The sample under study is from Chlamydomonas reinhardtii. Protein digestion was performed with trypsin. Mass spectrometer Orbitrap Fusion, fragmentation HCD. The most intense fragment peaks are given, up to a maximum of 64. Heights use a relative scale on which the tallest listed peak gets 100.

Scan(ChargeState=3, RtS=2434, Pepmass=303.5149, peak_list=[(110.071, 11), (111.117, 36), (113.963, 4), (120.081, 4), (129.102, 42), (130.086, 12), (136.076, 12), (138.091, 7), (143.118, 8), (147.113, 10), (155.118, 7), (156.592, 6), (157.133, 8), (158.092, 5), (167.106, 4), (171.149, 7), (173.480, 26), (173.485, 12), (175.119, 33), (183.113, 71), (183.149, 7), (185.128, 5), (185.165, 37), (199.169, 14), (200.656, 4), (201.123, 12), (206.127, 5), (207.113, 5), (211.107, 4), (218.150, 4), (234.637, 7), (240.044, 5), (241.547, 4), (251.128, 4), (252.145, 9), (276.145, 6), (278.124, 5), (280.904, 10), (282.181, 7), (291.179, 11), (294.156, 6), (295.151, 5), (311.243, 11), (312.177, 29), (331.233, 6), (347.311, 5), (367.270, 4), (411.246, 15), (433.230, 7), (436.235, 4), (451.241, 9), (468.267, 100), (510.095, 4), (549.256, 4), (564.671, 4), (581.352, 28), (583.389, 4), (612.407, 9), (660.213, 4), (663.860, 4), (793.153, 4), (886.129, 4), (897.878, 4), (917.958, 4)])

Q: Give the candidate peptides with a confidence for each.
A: EVVLGVHR
ID confidence: 0.99

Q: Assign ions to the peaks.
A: 175.119: y1, 312.177: y2, 156.592: y2^2, 411.246: y3, 206.127: y3^2, 468.267: y4, 234.637: y4^2, 581.352: y5, 291.179: y5^2, 158.092: y1-17, 295.151: y2-17, 451.241: y4-17, 211.107: b2-18, 201.123: a2, 294.156: int(GVH), 110.071: immonium H

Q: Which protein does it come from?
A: Glutathione synthetase (CHLRE_17g708800v5, A0A2K3CPI0), residues 129 to 136.

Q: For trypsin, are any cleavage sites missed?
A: No missed cleavages.

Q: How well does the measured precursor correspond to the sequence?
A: The calculated value is m/z 303.5153, and the resulting error is -1.2 ppm.